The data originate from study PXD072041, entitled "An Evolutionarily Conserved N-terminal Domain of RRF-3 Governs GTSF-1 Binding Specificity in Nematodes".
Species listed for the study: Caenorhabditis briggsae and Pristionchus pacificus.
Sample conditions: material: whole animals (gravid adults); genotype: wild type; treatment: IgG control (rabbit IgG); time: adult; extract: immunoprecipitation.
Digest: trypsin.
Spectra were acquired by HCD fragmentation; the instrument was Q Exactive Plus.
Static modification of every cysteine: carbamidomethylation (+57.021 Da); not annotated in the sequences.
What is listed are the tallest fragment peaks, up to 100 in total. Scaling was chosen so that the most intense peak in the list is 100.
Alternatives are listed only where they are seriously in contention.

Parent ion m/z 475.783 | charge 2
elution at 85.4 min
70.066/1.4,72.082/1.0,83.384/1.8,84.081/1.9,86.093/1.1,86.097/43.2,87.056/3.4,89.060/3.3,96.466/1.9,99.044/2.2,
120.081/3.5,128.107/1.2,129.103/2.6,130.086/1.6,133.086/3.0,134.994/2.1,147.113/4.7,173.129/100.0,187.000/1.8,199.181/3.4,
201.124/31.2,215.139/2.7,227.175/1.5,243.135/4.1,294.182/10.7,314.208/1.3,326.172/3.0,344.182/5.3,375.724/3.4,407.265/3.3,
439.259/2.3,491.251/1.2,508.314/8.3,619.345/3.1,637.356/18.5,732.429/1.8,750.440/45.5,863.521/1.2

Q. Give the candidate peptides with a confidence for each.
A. SLIETLFK, probability 0.99

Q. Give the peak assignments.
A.
84.081  imm(K-NH3)
86.097  imm(L/I)
120.081  imm(F)
129.103  y1-H2O
130.086  y1-NH3
147.113  y1
173.129  a2
199.181  internal-LI-CO
201.124  b2
215.139  internal-TL
227.175  internal-LI
243.135  internal-IE
294.182  y2
314.208  b3
326.172  internal-IET-H2O
344.182  internal-IET
375.724  y6++
407.265  y3
491.251  internal-ETLF
508.314  y4
619.345  y5-H2O
637.356  y5
732.429  y6-H2O
750.440  y6
863.521  y7

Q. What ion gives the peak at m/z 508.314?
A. It is y4 at m/z 508.314: the last 4 residues (TLFK), charge 1+.

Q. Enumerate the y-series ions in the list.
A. y1, y2, y3, y4, y5, y6 and y7.

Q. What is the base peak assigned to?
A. m/z 173.129 is a2: the first 2 residues (SL), charge 1+, minus CO.

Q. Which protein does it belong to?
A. glucuronosyltransferase (WBGene00272549, A0A2A6CQI3, Pristionchus pacificus), residues 218 to 225.